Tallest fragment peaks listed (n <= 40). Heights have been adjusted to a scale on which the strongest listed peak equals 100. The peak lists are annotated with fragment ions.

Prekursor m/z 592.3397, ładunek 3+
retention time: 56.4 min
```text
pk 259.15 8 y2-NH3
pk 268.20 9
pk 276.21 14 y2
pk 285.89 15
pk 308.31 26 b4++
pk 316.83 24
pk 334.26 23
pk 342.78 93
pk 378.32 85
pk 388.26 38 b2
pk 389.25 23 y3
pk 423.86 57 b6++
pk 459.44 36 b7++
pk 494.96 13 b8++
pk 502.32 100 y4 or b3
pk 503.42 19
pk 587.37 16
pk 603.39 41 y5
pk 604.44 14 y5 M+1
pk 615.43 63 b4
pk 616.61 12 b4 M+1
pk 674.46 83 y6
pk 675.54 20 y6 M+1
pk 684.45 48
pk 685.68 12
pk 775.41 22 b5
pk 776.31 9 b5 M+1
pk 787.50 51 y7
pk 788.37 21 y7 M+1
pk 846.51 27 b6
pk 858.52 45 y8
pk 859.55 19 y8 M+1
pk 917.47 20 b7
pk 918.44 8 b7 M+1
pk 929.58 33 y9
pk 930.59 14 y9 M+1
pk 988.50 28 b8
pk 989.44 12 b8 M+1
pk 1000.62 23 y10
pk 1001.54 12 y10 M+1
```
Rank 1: [TMT6plex]-SANLC[Carbamidomethyl]AAALATILTR [0.99]
Formula: C73[13C]4H136N21[15N]O23S
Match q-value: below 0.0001
Protein match: Hexokinase HKDC1 (Hkdc1, Q91W97)
Protein's organism: Mus musculus
Precursor neutral mass: 1773.997 Da
Order not shown by the fragments: S1-A2, N3-L4, T11-I12, T14-R15

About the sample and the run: Material from Mus musculus was analysed. Digestion of the proteins employed trypsin. The mass spectrometer used for acquisition was Orbitrap Eclipse. Expect fragment mass errors of up to 0.5 m/z.